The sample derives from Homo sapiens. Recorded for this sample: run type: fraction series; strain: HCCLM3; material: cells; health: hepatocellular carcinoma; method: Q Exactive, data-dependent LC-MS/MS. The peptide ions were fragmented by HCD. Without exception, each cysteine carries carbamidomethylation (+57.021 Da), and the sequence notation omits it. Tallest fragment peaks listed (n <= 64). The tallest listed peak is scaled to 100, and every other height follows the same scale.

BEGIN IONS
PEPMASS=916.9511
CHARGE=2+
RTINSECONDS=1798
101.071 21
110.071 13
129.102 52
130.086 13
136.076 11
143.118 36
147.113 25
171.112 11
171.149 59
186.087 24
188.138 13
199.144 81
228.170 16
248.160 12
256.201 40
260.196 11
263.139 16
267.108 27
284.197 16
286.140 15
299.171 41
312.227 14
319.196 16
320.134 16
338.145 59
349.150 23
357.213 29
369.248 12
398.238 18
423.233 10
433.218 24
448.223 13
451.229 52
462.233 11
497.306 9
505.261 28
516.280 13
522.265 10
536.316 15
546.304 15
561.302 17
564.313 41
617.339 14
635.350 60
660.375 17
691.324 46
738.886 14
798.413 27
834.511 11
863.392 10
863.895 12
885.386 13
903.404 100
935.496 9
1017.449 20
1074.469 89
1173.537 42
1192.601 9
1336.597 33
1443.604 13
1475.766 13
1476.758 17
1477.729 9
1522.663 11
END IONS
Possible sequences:
1) VVLGQYVGNPDGEGEATK - 99%
Error: -4.1 ppm
Explained intensity: 56%
Cleavages seen: 13 of 17
Observed mass: 1831.888 Da
Residues whose order the peaks leave open: P10-D11, G12-E13, G14-E15
Assignments: y1 = 147.113, y2 = 248.160, y3 = 319.196, y5 = 505.261, y7 = 691.324, y9 = 903.404, y10 = 1017.449, y11 = 1074.469, y12 = 1173.537, y13 = 1336.597, b2 = 199.144, b3 = 312.227, b4 = 369.248, b5 = 497.306, b6 = 660.375, y1-H2O = 129.102, y1-NH3 = 130.086, y9-H2O = 885.386, a2 = 171.149, int. LG-CO = 143.118, int. LG = 171.112, int. GQ = 186.087, int. YV = 263.139, int. LGQ = 299.171, int. GQY = 349.150, int. VLGQ = 398.238, int. LGQY = 462.233, immonium Q = 101.071, immonium Y = 136.076